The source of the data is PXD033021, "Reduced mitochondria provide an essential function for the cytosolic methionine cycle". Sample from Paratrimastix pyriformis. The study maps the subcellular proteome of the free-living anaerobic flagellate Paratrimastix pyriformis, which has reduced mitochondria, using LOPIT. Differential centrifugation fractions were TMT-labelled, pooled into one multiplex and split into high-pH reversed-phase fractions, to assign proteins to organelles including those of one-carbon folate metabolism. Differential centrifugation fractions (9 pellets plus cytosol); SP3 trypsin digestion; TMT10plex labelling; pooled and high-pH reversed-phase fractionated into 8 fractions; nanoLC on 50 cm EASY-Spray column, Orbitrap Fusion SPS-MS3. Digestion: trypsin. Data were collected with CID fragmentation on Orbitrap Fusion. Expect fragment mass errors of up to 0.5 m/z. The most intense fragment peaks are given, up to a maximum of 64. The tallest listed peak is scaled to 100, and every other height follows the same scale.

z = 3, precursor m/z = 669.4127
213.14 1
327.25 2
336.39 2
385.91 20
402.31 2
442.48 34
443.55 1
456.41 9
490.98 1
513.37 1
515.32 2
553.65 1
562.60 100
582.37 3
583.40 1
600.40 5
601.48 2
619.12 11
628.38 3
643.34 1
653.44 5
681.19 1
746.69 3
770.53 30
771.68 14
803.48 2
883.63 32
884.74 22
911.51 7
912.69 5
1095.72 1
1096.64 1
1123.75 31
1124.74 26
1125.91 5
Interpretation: [+229.1629]-LVASAVLPDPSVLLNLR, probability 99%
Backbone bonds with an ion: 9 of 16
Observed mass: 2005.216 Da
Labelled peaks:
213.14 1 none
327.25 2 none
336.39 2 b_5(2+)
385.91 20 b_6(2+)
402.31 2 y_3
442.48 34 b_2 or b_7(2+)
443.55 1 none
456.41 9 y_8(2+)
490.98 1 none
513.37 1 b_3
515.32 2 y_4
553.65 1 none
562.60 100 y_10(2+)
582.37 3 b_4-H2O
583.40 1 b_4-H2O M+1
600.40 5 b_4
601.48 2 b_4 M+1
619.12 11 y_11(2+)
628.38 3 y_5
643.34 1 none
653.44 5 b_5-H2O
681.19 1 none
746.69 3 b_13(2+)
770.53 30 b_6
771.68 14 b_6 M+1
803.48 2 none
883.63 32 b_7
884.74 22 b_7 M+1
911.51 7 y_8
912.69 5 y_8 M+1
1095.72 1 b_9
1096.64 1 none
1123.75 31 y_10
1124.74 26 y_10 M+1
1125.91 5 none